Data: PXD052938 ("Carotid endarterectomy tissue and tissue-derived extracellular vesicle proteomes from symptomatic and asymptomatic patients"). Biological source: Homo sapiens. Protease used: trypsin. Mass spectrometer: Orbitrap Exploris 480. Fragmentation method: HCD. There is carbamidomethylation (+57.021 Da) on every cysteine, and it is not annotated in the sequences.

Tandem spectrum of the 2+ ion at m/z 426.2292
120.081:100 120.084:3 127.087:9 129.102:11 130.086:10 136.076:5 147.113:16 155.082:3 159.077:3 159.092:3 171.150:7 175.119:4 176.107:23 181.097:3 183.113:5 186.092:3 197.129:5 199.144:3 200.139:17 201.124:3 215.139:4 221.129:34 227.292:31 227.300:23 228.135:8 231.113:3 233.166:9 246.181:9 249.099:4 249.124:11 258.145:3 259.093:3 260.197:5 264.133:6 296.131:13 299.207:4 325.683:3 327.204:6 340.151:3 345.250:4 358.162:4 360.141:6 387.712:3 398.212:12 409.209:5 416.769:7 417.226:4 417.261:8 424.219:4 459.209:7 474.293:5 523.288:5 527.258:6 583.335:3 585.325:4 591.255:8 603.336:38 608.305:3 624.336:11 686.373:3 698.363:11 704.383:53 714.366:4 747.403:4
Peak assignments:
* 147.113 = y_1
* 246.181 = y_2
* 345.250 = y_3
* 474.293 = y_4
* 603.336 = y_5
* 704.383 = y_6
* 249.124 = b_2
* 129.102 = y_1-H2O
* 130.086 = y_1-NH3
* 585.325 = y_5-H2O
* 686.373 = y_6-H2O
* 231.113 = b_2-H2O
* 221.129 = a_2
* 417.226 = precursor-H2O^2
* 171.150 = int. VV-CO
* 199.144 = int. VV
* 259.093 = int. EE
* 340.151 = int. EEV-H2O
* 358.162 = int. EEV
* 360.141 = int. TEE
* 459.209 = int. TEEV
* 120.081 = immonium F
Assignment: FTEEVVK
Conf.: 99%
PTMs: none; Chemical formula: C39H62N8O13; Bonds covered: 6 of 6; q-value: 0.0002; Taxon: Homo sapiens; Order not shown by the fragments: none